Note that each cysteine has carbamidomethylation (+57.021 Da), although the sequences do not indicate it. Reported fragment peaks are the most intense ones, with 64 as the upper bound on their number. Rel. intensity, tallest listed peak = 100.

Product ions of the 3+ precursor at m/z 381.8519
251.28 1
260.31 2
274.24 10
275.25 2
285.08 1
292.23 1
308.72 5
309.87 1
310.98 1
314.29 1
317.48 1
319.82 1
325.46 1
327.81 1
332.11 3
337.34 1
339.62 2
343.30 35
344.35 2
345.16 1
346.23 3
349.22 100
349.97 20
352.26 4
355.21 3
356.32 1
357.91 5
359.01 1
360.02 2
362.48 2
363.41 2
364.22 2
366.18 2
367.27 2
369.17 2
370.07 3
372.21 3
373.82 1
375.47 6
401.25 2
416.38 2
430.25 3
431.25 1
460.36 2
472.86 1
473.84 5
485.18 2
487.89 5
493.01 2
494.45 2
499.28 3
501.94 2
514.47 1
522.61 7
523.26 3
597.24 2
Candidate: VGRPHS[+79.9663]SPAR (prob. 75%) or VGRPHSS[+79.9663]PAR (prob. 20%)
Species: Mus musculus
Measured neutral mass: 1142.534 Da
Ions assigned (top candidate):
* 349.22 = p-H3PO4^3+
* 343.30 = y3
* 274.24 = b5^2+
* 473.84 = y9-H3PO4^2+
* 308.72 = b6-H3PO4^2+
* 352.26 = b7-H3PO4^2+
* 430.25 = y4
* 499.28 = y5-H3PO4
* 367.27 = y7-H3PO4^2+
* 431.25 = y4 iso1

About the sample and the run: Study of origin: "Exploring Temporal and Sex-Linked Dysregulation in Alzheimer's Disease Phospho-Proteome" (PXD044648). Sample origin: Mus musculus. Proteolytic enzyme: trypsin. The spectra come from LTQ Orbitrap Elite, and fragmentation was by CID. Fragment m/z values are accurate only to about 0.5.